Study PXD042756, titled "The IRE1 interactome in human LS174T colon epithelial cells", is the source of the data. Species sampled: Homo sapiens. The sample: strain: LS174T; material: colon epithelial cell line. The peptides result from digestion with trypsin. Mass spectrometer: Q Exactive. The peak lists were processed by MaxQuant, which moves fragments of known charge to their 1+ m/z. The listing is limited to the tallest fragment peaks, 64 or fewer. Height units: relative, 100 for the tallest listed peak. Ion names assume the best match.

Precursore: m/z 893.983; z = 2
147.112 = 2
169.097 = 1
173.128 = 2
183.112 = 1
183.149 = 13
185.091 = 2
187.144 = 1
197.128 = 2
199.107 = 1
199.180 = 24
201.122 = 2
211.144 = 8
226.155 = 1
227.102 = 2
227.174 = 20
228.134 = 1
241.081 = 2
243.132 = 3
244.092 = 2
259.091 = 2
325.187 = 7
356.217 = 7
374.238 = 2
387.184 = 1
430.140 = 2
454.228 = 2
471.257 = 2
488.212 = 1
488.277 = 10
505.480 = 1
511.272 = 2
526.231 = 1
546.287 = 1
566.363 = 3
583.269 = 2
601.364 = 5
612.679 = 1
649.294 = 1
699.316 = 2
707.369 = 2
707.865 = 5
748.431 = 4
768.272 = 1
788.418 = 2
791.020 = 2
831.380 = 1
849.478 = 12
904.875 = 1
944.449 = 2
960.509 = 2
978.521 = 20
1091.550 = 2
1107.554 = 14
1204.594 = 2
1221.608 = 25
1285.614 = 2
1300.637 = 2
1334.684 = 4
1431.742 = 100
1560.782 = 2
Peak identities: y1 +K 147.112, y3 +NL 374.238, y4 +N 488.277, y5 +I 601.364, y6 +F 748.431, y7 +T 849.478, y8 +E 978.521, y9 +E 1107.554, y10 +N 1221.608, y11 +L 1334.684, y12 +P 1431.742, y13 +E 1560.782, b2 +LL 227.174, b3 +E 356.217, y4-NH3 471.257, y8-H2O 960.509, y12-H2O(2+) 707.369, y12-NH3(2+) 707.865, a2 199.180, int. PL-CO 183.149, int. EP-CO 199.107, int. PL 211.144, int. EP 227.102, int. LN 228.134, int. EE-H2O 241.081, int. LE 243.132, int. NE 244.092, int. EE 259.091, int. PLN 325.187, int. EPLN 454.228, int. PLNEE 583.269
Call: LLEPLNEETFINNLK, firm
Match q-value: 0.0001; Precursor neutral mass: 1785.951 Da; Termini: one end was not made by the enzyme